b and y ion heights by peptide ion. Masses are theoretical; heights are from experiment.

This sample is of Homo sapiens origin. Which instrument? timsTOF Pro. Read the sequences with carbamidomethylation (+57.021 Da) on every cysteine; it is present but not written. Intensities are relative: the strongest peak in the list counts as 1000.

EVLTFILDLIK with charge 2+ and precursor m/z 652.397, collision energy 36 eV
```text
    342.202;914 "b3"
    443.250;1000 "b4"
    488.308;664 "y4"
    590.318;971 "b5"
    601.392;846 "y5"
    703.403;885 "b6"
    714.476;952 "y6"
    816.487;308 "b7"
    861.544;740 "y7"
    962.592;952 "y8"
    1075.676;510 "y9"
    1174.745;461 "y10"
```

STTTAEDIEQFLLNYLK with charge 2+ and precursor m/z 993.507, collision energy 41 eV
```text
    391.182;777 "b4"
    423.260;487 "y3"
    462.219;487 "b5"
    537.303;696 "y4"
    591.262;567 "b6"
    650.387;1000 "y5"
    706.289;284 "b7"
    763.471;547 "y6"
    819.373;453 "b8"
    910.540;683 "y7"
    948.416;331 "b9"
    1038.598;500 "y8"
    1076.474;487 "b10"
    1167.641;399 "y9"
    1223.543;263 "b11"
    1280.725;257 "y10"
    1336.627;230 "b12"
    1395.752;344 "y11"
    1449.711;514 "b13"
    1524.794;372 "y12"
    1595.832;162 "y13"
```

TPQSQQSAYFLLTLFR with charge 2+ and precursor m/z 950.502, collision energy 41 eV
```text
    414.198;855 "b4"
    536.319;689 "y4"
    649.403;711 "y5"
    670.315;645 "b6"
    762.487;1000 "y6"
    1072.619;789 "y8"
    1230.688;233 "y10"
```

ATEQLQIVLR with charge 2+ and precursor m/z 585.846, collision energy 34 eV
```text
    387.271;345 "y3"
    500.355;1000 "y4"
    543.277;573 "b5"
    628.414;909 "y5"
    671.336;264 "b6"
    741.498;418 "y6"
    869.557;191 "y7"
    998.599;673 "y8"
```

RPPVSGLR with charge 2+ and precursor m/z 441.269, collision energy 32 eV
```text
    351.214;305 "b3"
    432.257;301 "y4"
    531.325;292 "y5"
    594.336;332 "b6"
    628.378;1000 "y6"
    707.420;239 "b7"
    725.430;460 "y7"
```

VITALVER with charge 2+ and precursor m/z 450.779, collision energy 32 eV
```text
    304.162;453 "y2"
    385.245;247 "b4"
    403.230;555 "y3"
    516.314;441 "y4"
    587.351;417 "y5"
    688.399;1000 "y6"
    801.483;376 "y7"
```

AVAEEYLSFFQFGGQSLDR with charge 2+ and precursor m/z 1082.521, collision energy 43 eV
```text
    371.193;573 "b4"
    500.235;771 "b5"
    618.321;729 "y5"
    663.298;625 "b6"
    675.342;1000 "y6"
    732.363;583 "y7"
    776.383;260 "b7"
    863.415;719 "b8"
    879.432;896 "y8"
    1007.490;719 "y9"
    1010.483;229 "b9"
    1154.559;94 "y10"
    1157.551;1000 "b10"
    1301.627;490 "y11"
    1388.659;490 "y12"
    1432.678;510 "b12"
```

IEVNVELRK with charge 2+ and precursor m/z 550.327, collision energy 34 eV
```text
    243.134;474 "b2"
    416.298;1000 "y3"
    456.245;714 "b4"
    545.341;446 "y4"
    555.314;309 "b5"
    644.409;411 "y5"
    758.452;743 "y6"
    857.520;314 "y7"
    986.563;326 "y8"
```

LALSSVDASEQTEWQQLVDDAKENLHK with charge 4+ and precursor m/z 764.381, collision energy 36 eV
```text
    298.213;292 "b3"
    584.801;770 "y10++"
    686.372;779 "b7"
    705.373;867 "y12++"
    768.436;558 "y6"
    769.402;1000 "y13++"
    844.441;363 "b9"
    862.442;841 "y14++"
    954.500;717 "y8"
    977.487;646 "y16++"
    1041.516;982 "y17++"
    1069.527;867 "y9"
    1292.120;867 "y22++"
```

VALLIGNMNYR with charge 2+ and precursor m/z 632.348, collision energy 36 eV
```text
    284.197;444 "b3"
    397.281;327 "b4"
    697.309;405 "y5"
    754.330;1000 "y6"
    867.414;889 "y7"
    980.498;59 "y8"
```

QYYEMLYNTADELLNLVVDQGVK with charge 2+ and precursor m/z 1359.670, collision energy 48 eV
```text
    431.261;1000 "y4"
    645.357;644 "y6"
    828.360;212 "b6"
    1206.514;490 "b9"
    1326.763;740 "y12"
    1392.578;760 "b11"
```

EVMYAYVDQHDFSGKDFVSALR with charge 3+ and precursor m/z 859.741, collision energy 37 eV
```text
    229.118;428 "b2"
    540.296;1000 "y10++"
    545.341;496 "y5"
    594.259;308 "b5"
    692.409;662 "y6"
    803.902;654 "y14++"
    861.416;542 "y15++"
    910.950;489 "y16++"
    992.482;722 "y17++"
    1028.000;805 "y18++"
    1109.532;669 "y19++"
    1175.052;774 "y20++"
```

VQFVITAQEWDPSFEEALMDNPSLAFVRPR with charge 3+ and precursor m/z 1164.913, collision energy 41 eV
```text
    375.203;78 "b3"
    474.271;638 "b4"
    578.833;871 "y10++"
    587.355;1000 "b5"
    636.346;793 "y11++"
    758.409;78 "y13++"
    759.440;672 "b7"
    793.927;793 "y14++"
    887.499;715 "b8"
    1016.541;284 "b9"
    1202.620;517 "b10"
    1239.099;509 "y21++"
    1303.621;862 "y22++"
    1367.650;655 "y23++"
    1453.693;457 "y25++"
```